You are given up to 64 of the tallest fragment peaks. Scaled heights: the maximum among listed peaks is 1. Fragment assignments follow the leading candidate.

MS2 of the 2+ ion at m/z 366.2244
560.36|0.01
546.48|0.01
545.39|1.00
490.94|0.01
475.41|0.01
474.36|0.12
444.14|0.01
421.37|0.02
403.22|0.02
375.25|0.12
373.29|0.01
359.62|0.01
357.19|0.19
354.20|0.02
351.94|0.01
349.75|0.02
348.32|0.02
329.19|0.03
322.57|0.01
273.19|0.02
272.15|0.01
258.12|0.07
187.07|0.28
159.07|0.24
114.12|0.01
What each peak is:
| m/z | ion |
|---|---|
| 545.39 | y5 |
| 187.07 | b2 |
| 159.07 | a2 |
| 474.36 | y4 |
| 375.25 | y3 |
| 258.12 | b3 |
| 329.19 | a4 |
| 273.19 | y5(2+) |
| 475.41 | y4 13C |
| 546.48 | y5 13C |
Peptide call: SVAVSIR - 0.99
Calculated monoisotopic mass: 730.4337 Da
Precursor mass error: +0.7 ppm
Matched intensity: 83%
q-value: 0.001
Neutral mass: 730.434 Da

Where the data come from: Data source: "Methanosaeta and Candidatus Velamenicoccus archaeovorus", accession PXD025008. Sample details: run type: fraction series; organism: Methanosaeta and Candidatus Velamenicoccus archaeovorus (enrichment culture); material: cells; medium: methanogenic medium with limonene as carbon source; fraction: gel slice 10. Protein cleavage by trypsin. Spectra were recorded on LTQ Orbitrap Velos using CID fragmentation. Fragments were measured at unit resolution, so match them within 0.5 m/z.